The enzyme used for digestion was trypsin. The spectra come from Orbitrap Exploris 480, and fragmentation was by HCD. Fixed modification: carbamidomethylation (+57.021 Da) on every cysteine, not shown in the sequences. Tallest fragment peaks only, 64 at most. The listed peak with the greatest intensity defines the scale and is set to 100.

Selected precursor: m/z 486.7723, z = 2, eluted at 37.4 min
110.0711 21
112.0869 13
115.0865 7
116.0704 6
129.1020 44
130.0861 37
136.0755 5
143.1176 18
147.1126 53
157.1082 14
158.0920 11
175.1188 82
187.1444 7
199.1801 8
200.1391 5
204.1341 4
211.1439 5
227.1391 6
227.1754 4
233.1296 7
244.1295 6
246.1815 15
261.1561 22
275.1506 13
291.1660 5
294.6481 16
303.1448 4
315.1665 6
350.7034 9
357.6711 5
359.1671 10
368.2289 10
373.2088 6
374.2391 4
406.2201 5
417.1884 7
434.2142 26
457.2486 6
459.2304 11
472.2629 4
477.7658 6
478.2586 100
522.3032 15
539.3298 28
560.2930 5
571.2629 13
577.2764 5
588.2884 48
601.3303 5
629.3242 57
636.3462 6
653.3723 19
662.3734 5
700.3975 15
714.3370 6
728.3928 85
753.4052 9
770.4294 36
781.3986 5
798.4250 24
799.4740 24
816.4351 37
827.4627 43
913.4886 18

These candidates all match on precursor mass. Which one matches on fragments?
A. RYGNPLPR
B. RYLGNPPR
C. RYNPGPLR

C (RYNPGPLR). The b and y ions that match come to 6 for A, 4 for B and 8 for C.

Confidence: 99%
Annotation: 175.1188 (y1) | 539.3298 (y5) | 653.3723 (y6) | 816.4351 (y7) | 434.2142 (b3) | 588.2884 (b5) | 294.6481 (b5^2+) | 798.4250 (b7) | 157.1082 (y1-18) | 158.0920 (y1-17) | 368.2289 (y3-17) | 522.3032 (y5-17) | 636.3462 (y6-17) | 303.1448 (b2-17) | 417.1884 (b3-17) | 571.2629 (b5-17) | 781.3986 (b7-17) | 406.2201 (a3) | 560.2930 (a5) | 770.4294 (a7) | 477.7658 (p-18^2+) | 478.2586 (p-17^2+) | 211.1439 (internal PL) | 112.0869 (imm R-17) | 136.0755 (imm Y)